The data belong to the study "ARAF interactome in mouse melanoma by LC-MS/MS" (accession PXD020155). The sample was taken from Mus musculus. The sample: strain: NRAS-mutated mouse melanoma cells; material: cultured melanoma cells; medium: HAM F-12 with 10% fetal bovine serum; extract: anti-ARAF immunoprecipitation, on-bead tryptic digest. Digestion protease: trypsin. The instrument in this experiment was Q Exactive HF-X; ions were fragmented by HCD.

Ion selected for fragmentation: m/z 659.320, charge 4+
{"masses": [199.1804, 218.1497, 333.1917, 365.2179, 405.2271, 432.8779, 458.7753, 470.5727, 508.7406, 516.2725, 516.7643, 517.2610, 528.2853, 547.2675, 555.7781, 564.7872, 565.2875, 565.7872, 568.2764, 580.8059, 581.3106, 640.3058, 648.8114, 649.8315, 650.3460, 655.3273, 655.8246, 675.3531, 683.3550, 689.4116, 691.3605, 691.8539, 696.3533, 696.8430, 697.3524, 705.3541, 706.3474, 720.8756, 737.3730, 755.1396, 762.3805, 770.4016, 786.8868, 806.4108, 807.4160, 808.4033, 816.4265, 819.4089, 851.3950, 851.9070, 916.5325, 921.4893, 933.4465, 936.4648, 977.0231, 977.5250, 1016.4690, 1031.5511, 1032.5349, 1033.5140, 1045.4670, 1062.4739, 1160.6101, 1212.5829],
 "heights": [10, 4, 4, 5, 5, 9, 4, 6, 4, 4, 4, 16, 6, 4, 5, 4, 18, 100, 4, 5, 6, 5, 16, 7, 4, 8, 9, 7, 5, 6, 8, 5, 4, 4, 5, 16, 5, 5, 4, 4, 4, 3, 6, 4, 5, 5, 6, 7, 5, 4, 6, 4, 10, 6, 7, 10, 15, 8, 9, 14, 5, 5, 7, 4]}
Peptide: RPRRQDWDGELYENGSFYFAK [99%]
Formula: C119H168N34O35; Monoisotopic mass: 2633.2411 Da; Share of listed intensity explained: 27%; Cleavages seen: 12 of 20; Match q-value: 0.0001; Protein match: N-acylneuraminate cytidylyltransferase (Cmas, Q99KK2); Position in protein: 199-219
Labelled peaks: y2+ 218.1497 | y3+ 365.2179 | b6++ 405.2271 | b10+++ 432.8779 | b11+++ 470.5727 | y4+ 528.2853 | b8-NH3++ 547.2675 | b8++ 555.7781 | b10-NH3++ 640.3058 | b10++ 648.8114 | y5+ 675.3531 | b11-H2O++ 696.3533 | b11-NH3++ 696.8430 | b11++ 705.3541 | y6+ 762.3805 | b12++ 786.8868 | y7+ 819.4089 | y8+ 933.4465 | b7-H2O+ 977.5250 | y9-NH3+ 1045.4670